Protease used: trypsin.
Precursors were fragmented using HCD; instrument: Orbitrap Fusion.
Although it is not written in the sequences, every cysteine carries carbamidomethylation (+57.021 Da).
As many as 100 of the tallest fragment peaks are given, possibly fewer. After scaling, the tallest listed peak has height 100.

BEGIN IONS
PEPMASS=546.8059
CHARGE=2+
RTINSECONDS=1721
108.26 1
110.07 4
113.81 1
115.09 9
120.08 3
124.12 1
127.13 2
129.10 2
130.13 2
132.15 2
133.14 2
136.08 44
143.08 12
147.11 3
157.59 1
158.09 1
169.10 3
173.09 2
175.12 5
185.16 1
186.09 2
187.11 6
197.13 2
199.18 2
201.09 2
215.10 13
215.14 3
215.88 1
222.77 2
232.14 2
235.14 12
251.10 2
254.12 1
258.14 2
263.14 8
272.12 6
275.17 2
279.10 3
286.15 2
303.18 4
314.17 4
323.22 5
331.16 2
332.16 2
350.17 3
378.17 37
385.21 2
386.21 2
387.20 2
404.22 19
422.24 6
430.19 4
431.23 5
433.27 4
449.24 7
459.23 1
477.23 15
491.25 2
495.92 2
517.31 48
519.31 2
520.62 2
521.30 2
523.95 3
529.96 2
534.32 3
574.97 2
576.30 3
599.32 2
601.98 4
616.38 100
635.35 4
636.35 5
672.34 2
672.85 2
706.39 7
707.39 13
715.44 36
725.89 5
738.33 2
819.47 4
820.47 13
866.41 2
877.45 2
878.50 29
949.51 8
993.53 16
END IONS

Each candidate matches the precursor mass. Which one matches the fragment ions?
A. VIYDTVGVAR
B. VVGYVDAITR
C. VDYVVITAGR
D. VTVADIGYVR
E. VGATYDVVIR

Answer: C
Number of matched b and y ions: 3 for A, 2 for B, 13 for C, 2 for D and 2 for E.

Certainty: very strong, 99%
Ion assignments:
175.12  y1
232.14  y2
303.18  y3
404.22  y4
517.31  y5
616.38  y6
715.44  y7
878.50  y8
993.53  y9
215.10  b2
378.17  b3
477.23  b4
576.30  b5
158.09  y1-NH3
286.15  y3-NH3
386.21  y4-H2O
387.20  y4-NH3
459.23  b4-H2O
187.11  a2
350.17  a3
449.24  a4
173.09  int. TA
197.13  int. IT-H2O
215.14  int. IT
235.14  int. YV-CO
251.10  int. DY-CO
263.14  int. YV
279.10  int. DY
136.08  imm(Y)